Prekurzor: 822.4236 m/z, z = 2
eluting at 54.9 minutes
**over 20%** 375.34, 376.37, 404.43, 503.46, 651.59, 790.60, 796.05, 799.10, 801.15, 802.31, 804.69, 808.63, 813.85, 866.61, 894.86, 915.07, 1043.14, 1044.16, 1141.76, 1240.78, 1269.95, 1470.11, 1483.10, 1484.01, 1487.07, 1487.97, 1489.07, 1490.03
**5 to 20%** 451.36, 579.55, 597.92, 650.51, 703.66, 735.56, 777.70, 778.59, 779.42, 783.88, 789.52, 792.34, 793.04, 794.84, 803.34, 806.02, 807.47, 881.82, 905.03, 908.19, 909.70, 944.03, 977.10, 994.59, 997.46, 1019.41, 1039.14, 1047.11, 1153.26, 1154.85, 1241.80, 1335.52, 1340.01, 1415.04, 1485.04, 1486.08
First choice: (+304.21)-VVFQMGTSDAER
ID confidence: 99%
PTMs: a TMTpro tag on the N-terminus | Elemental formula: C64[13C]7H115N17[15N]2O23S | Calculated monoisotopic mass: 1642.8309 Da | Precursor mass error: +1.0 ppm | Matched intensity: 37% | Cleavages seen: 8 of 11 | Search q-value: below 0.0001 | Neutral mass: 1642.833 Da
Annotation:
y3	375.34
b1	404.43
b2	503.46
b3	650.51
y7	735.56
b4	778.59
parent-H2O²⁺	813.85
y8	866.61
a5	881.82
b5	909.70
y9	994.59
y10	1141.76
b8	1154.85
y11	1240.78
y11 13C	1241.80
b9	1269.95
b11	1470.11

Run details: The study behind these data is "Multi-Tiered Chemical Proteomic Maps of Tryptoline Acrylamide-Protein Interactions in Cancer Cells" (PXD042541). Taxonomy: Homo sapiens. Conditions of this sample: strain: Ramos; material: cells. Protein cleavage by trypsin. These are CID spectra. Fragment m/z values are accurate only to about 0.5.